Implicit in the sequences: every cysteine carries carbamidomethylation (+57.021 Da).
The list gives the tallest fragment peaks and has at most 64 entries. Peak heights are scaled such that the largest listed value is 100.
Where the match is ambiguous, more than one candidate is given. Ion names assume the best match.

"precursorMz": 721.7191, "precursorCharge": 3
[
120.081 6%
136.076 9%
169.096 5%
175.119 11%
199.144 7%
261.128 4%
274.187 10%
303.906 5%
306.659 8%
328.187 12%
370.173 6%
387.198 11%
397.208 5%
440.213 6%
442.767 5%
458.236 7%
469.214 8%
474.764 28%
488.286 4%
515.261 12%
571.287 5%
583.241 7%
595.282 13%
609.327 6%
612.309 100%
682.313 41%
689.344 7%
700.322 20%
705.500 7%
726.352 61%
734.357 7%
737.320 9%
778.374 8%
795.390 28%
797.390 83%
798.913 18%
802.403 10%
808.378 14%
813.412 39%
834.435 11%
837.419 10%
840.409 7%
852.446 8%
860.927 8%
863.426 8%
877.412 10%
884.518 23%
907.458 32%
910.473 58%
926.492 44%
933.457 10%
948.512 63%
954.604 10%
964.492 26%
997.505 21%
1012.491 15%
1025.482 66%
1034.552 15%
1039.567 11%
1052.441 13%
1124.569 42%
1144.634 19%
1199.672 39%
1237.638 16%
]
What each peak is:
169.096	int. AP
175.119	y1
306.659	y6^2
328.187	int. IVD
370.173	y3-17
387.198	y3
458.236	y4
515.261	y5
583.241	b6-18
595.282	y6-17
612.309	y6
682.313	b7-18
700.322	b7
726.352	y7
795.390	b8-18
797.390	y8
813.412	b8
910.473	y9
926.492	b9
1039.567	b10
1124.569	y11
1237.638	y12
Candidate: ETGAQNVLIIVDLANPGAPDR
Est. probability: 0.99
Formula: C93H155N27O32; Calculated mass: 2162.1331 Da; Explained intensity: 51%; Protein match: Clathrin heavy chain (PPAR00522_LOCUS12783, A0A7S0V4E8)

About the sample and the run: The sample is from Polytomella sp. SAG 198.80. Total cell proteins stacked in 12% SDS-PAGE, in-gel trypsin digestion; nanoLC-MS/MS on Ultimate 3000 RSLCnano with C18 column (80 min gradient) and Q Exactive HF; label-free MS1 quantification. Conditions of this sample: strain: SAG 198.80; material: cells; medium: HAP medium with acetate (1 gC/L); time: exponential growth phase. The proteins underwent trypsin digestion. Measurements were performed with Q Exactive HF as the instrument.